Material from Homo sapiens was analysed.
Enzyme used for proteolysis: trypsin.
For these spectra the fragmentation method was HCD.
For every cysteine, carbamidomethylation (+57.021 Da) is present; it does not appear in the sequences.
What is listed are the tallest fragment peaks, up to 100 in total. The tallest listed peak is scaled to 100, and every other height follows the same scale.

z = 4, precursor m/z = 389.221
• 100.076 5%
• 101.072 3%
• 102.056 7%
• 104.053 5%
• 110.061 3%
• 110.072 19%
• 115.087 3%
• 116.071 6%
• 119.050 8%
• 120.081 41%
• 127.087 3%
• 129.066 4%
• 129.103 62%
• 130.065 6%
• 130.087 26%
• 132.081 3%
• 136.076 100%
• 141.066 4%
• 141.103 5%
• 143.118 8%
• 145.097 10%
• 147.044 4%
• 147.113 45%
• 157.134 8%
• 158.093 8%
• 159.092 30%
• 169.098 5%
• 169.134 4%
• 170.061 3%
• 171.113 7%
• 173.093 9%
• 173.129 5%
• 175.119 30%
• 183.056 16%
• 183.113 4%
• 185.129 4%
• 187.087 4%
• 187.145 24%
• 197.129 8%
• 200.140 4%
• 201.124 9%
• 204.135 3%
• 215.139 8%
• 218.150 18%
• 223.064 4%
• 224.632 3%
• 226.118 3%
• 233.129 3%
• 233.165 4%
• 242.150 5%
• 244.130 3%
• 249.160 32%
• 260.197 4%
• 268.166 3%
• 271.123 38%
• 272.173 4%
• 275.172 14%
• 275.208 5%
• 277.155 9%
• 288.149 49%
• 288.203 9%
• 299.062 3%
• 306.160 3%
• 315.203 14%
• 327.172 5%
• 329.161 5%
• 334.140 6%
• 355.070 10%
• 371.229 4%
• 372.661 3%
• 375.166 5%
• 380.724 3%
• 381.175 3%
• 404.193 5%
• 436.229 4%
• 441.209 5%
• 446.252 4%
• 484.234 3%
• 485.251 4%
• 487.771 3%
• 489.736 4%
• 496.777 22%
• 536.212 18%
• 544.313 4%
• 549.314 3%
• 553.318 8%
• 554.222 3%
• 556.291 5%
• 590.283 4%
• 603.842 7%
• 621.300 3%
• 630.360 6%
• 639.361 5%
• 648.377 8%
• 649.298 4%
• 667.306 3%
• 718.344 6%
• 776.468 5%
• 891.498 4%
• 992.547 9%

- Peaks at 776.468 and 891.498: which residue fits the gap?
  The residue mass of aspartate (D) is 115.027, which matches the gap of 115.030.

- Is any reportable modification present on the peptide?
  None.

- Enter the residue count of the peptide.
  Residues: 13.

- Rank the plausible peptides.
  YIATITDKEMLKK
P(correct): 0.99
Runners-up: none in contention

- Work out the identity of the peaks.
  102.056	E immonium
104.053	M immonium
129.103	y1-H2O
130.087	y1-NH3
136.076	Y immonium
147.113	y1
249.160	a2
275.208	y2
277.155	b2
446.252	y7^2
487.771	y8-H2O^2
496.777	y8^2
544.313	b5-H2O
553.318	y9^2
603.842	y10^2
630.360	y5-H2O
639.361	y11^2
648.377	y5
776.468	y6
891.498	y7
992.547	y8

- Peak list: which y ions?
  y1, y2, y5, y6, y7, y8, y9, y10 and y11.

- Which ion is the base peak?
  It is Y immonium at m/z 136.076: the immonium ion of tyrosine.